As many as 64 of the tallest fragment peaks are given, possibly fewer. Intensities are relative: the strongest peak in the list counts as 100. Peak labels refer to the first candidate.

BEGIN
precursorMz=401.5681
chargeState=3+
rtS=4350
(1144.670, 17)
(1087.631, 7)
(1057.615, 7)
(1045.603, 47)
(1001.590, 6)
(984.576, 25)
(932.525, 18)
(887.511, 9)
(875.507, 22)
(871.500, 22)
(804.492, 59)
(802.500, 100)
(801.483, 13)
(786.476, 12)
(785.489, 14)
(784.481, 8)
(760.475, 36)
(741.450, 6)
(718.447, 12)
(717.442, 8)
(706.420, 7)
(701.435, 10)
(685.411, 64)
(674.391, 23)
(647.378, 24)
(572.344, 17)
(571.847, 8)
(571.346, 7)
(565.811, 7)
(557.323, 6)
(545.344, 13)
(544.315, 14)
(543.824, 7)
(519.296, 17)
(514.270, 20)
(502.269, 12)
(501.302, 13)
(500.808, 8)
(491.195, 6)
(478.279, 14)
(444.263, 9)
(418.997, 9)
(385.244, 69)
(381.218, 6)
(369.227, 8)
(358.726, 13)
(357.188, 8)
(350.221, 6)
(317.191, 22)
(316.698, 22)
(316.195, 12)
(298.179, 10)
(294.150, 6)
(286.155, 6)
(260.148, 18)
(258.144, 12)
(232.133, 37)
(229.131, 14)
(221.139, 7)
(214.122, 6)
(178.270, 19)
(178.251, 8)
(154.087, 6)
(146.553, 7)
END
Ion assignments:
701.435 y6
887.511 y7 +W
444.263 y7²⁺
500.808 y8²⁺ +I
557.323 z5
685.411 z6 +K
871.500 z7 +W
984.576 z8 +I
316.195 b3 +TTI
502.269 b4 +W
519.296 c4
647.378 c5 +K
760.475 c6 +L
875.507 c7 +D
932.525 c8 +G
1045.603 c9 +L
298.179 b3-H2O
Ranked matches:
1. TTIWKLDGLR | confident
Mods: none; Elemental formula: C55H91N15O15; Monoisotopic mass: 1201.6819 Da; Precursor mass error: +0.5 ppm; Explained intensity: 33%; Backbone bonds with an ion: 8 of 9; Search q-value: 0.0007; Order not shown by the fragments: none

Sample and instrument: Sample source (organism): Homo sapiens. Experimental condition: clinical group: acute myeloid leukemia; extract: HLA-bound peptides (immunoprecipitation). Undigested sample; no protease applied. Fragmentation was done with EThcD.